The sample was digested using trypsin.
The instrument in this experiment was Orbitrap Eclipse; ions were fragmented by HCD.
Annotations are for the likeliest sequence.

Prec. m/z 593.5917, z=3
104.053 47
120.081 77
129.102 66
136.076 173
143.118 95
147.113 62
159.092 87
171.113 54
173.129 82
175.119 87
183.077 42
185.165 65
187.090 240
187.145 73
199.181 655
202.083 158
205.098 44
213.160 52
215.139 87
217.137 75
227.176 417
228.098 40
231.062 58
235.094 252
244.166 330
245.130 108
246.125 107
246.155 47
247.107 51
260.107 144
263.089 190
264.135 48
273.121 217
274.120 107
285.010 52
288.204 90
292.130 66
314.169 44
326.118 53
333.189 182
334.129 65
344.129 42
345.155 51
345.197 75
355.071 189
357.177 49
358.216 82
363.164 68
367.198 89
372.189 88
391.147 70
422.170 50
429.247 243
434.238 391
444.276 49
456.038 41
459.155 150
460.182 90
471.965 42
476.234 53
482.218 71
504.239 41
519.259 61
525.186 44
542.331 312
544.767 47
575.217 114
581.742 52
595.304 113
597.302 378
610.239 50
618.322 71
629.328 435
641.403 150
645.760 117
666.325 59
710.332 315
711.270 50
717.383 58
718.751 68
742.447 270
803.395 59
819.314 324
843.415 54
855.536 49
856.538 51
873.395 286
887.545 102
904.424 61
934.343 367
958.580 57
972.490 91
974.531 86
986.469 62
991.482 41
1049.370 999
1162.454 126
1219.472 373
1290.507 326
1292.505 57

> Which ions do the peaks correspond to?
y(1) (175.119) | y(2) (246.155) | y(3) (333.189) | y(4) (434.238) | y(5) (597.302) | y(6) (819.314) | y(7) (934.343) | y(8) (1049.370) | y(8)++ (525.186) | y(9) (1162.454) | y(10) (1219.472) | y(10)++ (610.239) | y(11) (1290.507) | y(11)++ (645.760) | b(2) (227.176) | b(3) (358.216) | y(7)-NH3++ (459.155) | a(2) (199.181) | internal GI-CO (143.118) | internal GI (171.113) | internal DD (231.062) | internal MM-CO (235.094) | internal MAG (260.107) | internal MM (263.089) | internal MMA (334.129) | internal AGID (357.177) | internal MMAG (391.147) | immonium M (104.053) | immonium Y (136.076)

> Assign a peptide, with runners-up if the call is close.
LLMMAGIDDC[Cysteinyl]YTSAR
Assignment confidence: probable